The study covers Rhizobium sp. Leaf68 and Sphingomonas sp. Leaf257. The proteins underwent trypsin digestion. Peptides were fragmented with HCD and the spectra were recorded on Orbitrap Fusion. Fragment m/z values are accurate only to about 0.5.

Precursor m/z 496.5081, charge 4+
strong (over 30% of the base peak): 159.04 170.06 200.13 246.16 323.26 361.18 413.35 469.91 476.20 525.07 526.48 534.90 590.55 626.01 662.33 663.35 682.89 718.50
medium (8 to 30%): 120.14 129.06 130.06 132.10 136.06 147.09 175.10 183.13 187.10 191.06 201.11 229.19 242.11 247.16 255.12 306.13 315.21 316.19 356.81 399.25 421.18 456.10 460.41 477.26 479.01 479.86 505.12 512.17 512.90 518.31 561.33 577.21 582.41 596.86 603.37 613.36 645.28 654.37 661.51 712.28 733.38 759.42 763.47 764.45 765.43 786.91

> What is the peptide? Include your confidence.
KYEPGHLLLQAAWDDAR
Match probability: 0.99

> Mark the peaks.
246.16 is y2, 469.91 is b8++, 159.04 is immonium W, 662.33 is y5, 590.55 is b10++, 526.48 is b9++, 413.35 is b7++, 476.20 is y4, 626.01 is b11++, 663.35 is y5 13C, 361.18 is y3, 356.81 is b6++, 175.10 is y1, 712.28 is b6, 733.38 is y6, 477.26 is y4 13C, 518.31 is b4, 421.18 is b3, 645.28 is y5-NH3, 136.06 is immonium Y, 661.51 is b12++

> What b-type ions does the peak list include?
b3, b4, b6, b7, b8, b9, b10, b11 and b12.